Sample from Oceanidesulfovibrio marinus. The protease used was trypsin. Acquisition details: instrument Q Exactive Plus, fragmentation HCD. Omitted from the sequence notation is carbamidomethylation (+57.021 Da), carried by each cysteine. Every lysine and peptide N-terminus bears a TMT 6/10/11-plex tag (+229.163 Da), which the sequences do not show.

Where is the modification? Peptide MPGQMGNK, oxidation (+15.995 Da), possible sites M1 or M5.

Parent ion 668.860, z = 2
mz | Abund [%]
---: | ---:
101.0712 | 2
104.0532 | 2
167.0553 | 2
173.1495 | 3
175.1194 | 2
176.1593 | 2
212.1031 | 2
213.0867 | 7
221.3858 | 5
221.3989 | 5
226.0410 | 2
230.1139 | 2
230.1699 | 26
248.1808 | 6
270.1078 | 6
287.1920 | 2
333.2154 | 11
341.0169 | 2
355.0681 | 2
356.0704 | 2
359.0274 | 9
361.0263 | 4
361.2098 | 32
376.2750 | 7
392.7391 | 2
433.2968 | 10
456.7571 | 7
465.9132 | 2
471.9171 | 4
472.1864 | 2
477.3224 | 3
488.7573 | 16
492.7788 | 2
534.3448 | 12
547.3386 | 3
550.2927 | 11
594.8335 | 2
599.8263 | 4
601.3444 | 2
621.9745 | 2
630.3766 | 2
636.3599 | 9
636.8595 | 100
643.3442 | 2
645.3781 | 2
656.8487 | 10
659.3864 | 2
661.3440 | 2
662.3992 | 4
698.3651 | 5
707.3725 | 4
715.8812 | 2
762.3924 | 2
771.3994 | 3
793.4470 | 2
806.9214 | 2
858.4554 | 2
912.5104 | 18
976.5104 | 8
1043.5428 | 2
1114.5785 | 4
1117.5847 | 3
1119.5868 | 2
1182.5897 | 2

Ion(s) b1 at 361.2098, y7(2+) at 488.7573 and y7 at 976.5104: match for M5, no match for M1. Assigned site M5: MPGQM[Oxidation]GNK.

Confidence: fairly confident, 90%
What each peak is: imm(Q) (101.0712), imm(M) (104.0532), intact tag (230.1699), a1 (333.2154), b1 (361.2098), y1 (376.2750), y7-64(2+) (456.7571), y7(2+) (488.7573), y3 (547.3386), y4-64 (630.3766), prec-64(2+) (636.8595), b4 (643.3442), y7-64 (912.5104), y7 (976.5104)